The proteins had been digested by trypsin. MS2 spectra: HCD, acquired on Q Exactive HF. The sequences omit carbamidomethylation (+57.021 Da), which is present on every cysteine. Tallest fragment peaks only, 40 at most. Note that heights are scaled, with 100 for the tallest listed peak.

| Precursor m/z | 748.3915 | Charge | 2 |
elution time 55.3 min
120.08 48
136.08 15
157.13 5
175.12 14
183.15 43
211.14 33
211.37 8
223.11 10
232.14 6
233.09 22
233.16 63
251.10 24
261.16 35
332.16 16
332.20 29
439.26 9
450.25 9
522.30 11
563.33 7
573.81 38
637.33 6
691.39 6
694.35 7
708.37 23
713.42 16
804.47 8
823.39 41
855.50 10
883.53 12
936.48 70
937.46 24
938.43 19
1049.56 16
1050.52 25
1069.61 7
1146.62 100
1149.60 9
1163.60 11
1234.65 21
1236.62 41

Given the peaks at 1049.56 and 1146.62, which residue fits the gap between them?
With a residue mass of 97.05, proline (P) matches the gap of 97.06.

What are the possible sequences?
YSVPILDADLYAR
P(correct): 99%
Close rivals: n/a

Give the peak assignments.
1146.62 -> y10; 936.48 -> y8; 183.15 -> internal PI-CO; 823.39 -> y7; 573.81 -> y10 2+; 211.14 -> internal PI; 251.10 -> b2; 708.37 -> y6; 233.09 -> b2-H2O; 332.16 -> b3-H2O; 1049.56 -> y9; 136.08 -> Y immonium; 175.12 -> y1; 522.30 -> y4; 223.11 -> a2; 439.26 -> internal PILD; 637.33 -> y5

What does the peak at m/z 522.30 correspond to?
Ion: y4. m/z: 522.30. Corresponds to the last 4 residues (LYAR), charge 1+.